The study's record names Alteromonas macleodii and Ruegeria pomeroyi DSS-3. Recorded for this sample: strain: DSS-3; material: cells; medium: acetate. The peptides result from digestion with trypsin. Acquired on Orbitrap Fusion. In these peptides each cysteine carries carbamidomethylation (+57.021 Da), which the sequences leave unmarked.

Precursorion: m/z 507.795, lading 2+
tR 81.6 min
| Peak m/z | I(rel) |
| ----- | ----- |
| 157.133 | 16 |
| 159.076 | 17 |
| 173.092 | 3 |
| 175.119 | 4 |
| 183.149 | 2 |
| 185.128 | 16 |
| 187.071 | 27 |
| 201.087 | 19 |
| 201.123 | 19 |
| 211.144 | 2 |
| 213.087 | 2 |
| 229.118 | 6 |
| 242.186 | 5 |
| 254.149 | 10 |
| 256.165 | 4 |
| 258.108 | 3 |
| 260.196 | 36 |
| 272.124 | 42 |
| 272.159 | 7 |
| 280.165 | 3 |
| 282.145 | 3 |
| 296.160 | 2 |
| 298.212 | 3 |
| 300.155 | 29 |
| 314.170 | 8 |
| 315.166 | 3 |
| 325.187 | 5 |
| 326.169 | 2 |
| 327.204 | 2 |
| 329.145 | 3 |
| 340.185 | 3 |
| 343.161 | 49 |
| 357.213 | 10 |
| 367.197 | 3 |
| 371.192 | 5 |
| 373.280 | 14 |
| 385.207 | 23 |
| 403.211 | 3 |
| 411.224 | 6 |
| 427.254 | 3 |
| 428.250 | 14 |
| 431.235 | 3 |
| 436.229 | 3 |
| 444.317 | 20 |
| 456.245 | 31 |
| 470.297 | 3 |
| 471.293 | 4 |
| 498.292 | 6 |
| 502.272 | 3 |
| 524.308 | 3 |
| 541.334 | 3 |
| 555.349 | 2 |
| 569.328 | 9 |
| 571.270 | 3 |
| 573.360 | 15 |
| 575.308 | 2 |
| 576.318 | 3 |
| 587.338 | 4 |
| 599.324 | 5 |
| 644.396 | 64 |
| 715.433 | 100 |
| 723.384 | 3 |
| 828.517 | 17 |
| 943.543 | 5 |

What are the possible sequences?
ADIAAEAILK, almost certain

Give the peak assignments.
157.133 = internal IA-CO; 159.076 = a2+; 173.092 = internal AE-CO; 185.128 = internal IA; 187.071 = b2+; 201.087 = internal AE; 201.123 = internal DI-CO; 229.118 = internal DI; 242.186 = y2-H2O+; 256.165 = internal IAA; 260.196 = y2+; 272.124 = internal AAE; 272.159 = a3+; 282.145 = b3-H2O+; 296.160 = internal EAI-H2O; 298.212 = internal AIL; 300.155 = b3+; 314.170 = internal EAI; 343.161 = internal AAEA; 371.192 = b4+; 373.280 = y3+; 385.207 = internal IAAE; 427.254 = internal EAIL; 444.317 = y4+; 555.349 = y5-H2O+; 571.270 = b6+; 573.360 = y5+; 644.396 = y6+; 715.433 = y7+; 828.517 = y8+; 943.543 = y9+